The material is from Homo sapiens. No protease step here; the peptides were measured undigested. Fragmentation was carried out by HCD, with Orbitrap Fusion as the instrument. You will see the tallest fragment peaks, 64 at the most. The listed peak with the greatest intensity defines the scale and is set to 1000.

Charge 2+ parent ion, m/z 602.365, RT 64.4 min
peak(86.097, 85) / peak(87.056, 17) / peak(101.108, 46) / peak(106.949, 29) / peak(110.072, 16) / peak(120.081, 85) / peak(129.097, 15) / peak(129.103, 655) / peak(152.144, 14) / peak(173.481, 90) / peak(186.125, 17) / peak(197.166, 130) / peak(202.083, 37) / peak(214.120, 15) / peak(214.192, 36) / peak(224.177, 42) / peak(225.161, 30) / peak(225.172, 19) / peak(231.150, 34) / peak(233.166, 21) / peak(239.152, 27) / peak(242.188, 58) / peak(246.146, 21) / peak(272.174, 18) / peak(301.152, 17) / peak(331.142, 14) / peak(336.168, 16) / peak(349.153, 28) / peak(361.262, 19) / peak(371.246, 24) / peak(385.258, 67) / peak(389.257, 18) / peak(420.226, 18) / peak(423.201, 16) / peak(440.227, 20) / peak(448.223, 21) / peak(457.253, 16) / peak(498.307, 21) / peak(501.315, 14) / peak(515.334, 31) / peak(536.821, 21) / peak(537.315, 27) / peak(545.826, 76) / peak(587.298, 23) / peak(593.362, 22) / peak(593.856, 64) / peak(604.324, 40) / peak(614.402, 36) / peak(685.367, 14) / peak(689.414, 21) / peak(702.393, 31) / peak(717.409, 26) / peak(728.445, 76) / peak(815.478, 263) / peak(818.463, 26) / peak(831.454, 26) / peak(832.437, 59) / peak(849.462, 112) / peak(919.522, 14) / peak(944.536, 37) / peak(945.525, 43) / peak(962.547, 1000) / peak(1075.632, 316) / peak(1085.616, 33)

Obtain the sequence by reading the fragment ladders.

The neutral mass is 1202.715 Da for the 2+ precursor at m/z 602.365.

Take water plus a proton (19.018) as the start and read the y series from the C-terminus:
y2 246.146: +227.128 = tentatively A + R, or L/I + N, or Q + V, order unknown
y4 515.334: +269.188 = tentatively L/I + R, order unknown
y5 614.402: +99.068 = V
y6 728.445: +114.043 = N
y7 815.478: +87.033 = S
y8 962.547: +147.069 = F
y9 1075.632: +113.085 = L/I
From the final y ion to the whole peptide (MH+): 128.09 = K

In the b series, reading runs from the N-terminus and begins at a proton (1.007):
b2 242.188: +241.181 = tentatively K + L/I, order unknown
b3 389.257: +147.069 = F

So far the sequence reads KLFSNV(269.188 Da)(227.128 Da), with masses in place of the unread parts. Leu and Ile weigh the same, so both are written L.

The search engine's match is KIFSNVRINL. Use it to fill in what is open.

RI weighs 269.185, for the gap of 269.188.
NL weighs 227.127, for the gap of 227.128.
Its calculated mass is 1202.714 Da, and the precursor gives 1202.715.

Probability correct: 99%
Fragment ions: 246.146: y2, 515.334: y4, 614.402: y5, 728.445: y6, 815.478: y7, 962.547: y8, 1075.632: y9, 242.188: b2, 389.257: b3, 536.821: b9++, 498.307: y4-NH3, 944.536: y8-H2O, 945.525: y8-NH3, 224.177: b2-H2O, 225.161: b2-NH3, 371.246: b3-H2O, 101.108: a1, 214.192: a2, 361.262: a3, 593.362: precursor-H2O++, 593.856: precursor-NH3++, 186.125: int NV-CO, 202.083: int SN, 214.120: int NV, 301.152: int SNV, 331.142: int FSN-H2O, 349.153: int FSN, 448.223: int FSNV, 457.253: int SNVR, 86.097: Imm-L/I, 87.056: Imm-N, 120.081: Imm-F